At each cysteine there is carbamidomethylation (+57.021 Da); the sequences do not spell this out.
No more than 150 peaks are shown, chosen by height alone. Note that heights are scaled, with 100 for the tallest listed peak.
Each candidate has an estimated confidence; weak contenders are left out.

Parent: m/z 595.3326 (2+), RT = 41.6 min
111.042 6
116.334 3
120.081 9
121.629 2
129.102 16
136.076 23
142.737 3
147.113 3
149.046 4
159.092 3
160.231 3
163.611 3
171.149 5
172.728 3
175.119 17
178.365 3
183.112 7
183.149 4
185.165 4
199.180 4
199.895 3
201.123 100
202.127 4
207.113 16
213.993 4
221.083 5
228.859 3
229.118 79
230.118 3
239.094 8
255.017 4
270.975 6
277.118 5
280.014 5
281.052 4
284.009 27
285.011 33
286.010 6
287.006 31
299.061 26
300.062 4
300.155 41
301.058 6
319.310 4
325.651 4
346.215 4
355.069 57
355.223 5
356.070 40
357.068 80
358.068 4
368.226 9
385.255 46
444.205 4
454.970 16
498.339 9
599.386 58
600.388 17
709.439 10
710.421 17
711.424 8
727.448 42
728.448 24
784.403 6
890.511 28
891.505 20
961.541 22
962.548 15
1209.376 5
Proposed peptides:
#1 DLAYQTLPLR [confident]
Formula: C54H88N14O16
Intensity explained: 52%
Bonds covered: 7 of 9
Species: Homo sapiens
Measured neutral mass: 1188.651 Da
Explained peaks:
a2 201.123
b2 229.118
y5 599.386
y3 385.255
y6 727.448
b3 300.155
y7 890.511
y6 isotope 728.448
imm. Y 136.076
y8 961.541
y1 175.119
y5 isotope 600.388
y6-NH3 710.421
y8 isotope 962.548
y6-H2O 709.439
y4 498.339
y3-NH3 368.226
y6-NH3 isotope 711.424
y6-H2O 2+ 355.223
a2 isotope 202.127

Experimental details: Sample species: Homo sapiens. Fragmentation: HCD.